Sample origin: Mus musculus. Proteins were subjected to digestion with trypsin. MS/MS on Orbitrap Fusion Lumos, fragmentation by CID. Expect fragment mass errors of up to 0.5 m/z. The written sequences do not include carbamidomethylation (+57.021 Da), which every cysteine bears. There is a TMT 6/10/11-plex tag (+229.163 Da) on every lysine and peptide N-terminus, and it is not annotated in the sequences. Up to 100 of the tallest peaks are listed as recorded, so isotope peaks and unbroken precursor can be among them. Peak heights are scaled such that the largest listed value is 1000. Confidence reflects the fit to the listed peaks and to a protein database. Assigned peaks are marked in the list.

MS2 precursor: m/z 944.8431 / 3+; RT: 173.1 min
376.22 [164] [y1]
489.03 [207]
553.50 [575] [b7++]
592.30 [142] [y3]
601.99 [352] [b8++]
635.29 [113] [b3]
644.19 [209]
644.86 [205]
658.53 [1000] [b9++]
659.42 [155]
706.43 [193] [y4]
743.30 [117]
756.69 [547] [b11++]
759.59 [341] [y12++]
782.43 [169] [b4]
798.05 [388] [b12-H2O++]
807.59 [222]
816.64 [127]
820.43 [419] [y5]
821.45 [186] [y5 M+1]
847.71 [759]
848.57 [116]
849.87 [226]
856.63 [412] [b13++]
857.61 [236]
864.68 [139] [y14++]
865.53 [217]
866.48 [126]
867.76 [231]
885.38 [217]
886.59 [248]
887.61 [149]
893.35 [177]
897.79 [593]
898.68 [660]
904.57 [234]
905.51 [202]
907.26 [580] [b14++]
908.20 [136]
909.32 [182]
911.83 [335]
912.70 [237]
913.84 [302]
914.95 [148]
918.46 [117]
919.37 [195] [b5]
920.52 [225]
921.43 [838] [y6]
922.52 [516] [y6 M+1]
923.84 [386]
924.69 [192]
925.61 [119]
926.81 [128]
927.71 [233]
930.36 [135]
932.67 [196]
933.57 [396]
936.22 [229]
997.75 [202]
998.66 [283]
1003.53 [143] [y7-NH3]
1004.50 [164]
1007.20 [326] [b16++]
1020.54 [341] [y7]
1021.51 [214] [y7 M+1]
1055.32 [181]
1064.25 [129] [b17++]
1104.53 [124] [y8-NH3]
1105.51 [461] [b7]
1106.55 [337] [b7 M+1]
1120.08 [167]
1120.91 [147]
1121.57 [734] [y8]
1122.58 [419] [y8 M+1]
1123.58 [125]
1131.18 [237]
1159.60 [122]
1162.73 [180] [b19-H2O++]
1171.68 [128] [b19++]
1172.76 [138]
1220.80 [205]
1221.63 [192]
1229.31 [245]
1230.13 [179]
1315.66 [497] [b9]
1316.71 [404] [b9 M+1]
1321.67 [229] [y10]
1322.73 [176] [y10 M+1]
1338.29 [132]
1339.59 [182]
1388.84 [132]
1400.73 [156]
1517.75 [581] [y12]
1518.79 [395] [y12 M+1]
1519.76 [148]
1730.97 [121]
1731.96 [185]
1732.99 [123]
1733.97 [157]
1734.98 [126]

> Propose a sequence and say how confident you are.
EIYFHGEPIPVTVTVTNNTDK
How sure: secure

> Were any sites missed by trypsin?
Zero missed sites.

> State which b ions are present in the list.
b3, b4, b5, b7, b8, b9, b11, b13, b14, b16, b17 and b19.

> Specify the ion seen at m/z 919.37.
That peak, m/z 919.37, is b5: the first 5 residues (EIYFH), charge 1+.

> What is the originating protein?
S-arrestin (Sag, P20443), residues 213 to 233.